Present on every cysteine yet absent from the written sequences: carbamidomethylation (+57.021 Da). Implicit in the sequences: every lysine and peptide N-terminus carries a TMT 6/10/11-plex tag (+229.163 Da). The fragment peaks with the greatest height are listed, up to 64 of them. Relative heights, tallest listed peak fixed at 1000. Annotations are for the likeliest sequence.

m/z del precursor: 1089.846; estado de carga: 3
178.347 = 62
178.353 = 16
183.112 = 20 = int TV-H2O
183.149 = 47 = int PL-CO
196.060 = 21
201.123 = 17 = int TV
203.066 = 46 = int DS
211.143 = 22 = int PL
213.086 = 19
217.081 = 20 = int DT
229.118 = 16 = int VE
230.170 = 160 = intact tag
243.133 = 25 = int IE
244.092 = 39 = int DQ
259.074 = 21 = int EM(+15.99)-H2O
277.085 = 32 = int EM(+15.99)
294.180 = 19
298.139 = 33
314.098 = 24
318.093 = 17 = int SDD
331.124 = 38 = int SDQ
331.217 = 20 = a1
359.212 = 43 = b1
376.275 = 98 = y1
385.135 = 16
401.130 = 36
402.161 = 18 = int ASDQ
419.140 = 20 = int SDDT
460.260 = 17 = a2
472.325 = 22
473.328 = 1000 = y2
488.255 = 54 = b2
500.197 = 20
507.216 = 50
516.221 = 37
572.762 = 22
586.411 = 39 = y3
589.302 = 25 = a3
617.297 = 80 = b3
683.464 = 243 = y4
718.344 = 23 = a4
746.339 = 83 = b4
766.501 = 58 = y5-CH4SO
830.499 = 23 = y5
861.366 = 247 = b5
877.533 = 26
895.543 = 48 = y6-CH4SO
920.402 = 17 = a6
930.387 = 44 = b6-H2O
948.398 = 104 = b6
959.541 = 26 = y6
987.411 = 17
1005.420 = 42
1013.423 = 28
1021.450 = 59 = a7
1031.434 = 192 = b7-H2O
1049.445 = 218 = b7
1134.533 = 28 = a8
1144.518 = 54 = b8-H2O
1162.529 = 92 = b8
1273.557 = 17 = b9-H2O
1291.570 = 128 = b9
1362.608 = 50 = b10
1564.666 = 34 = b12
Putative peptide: EEEEDSTIEASDQVSDDTVEM(+15.99)PLPK (confidence 99%)
Stretches of unproven order: S11-D12, Q13-V19

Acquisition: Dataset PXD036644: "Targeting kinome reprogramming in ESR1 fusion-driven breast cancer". The study's record names Homo sapiens and Mus musculus. Recorded for this sample: material: patient-derived xenograft tumor; clinical group: ER-positive breast cancer; fraction: 04. The digestion used trypsin. Fragmentation by HCD; spectra measured on LTQ Orbitrap.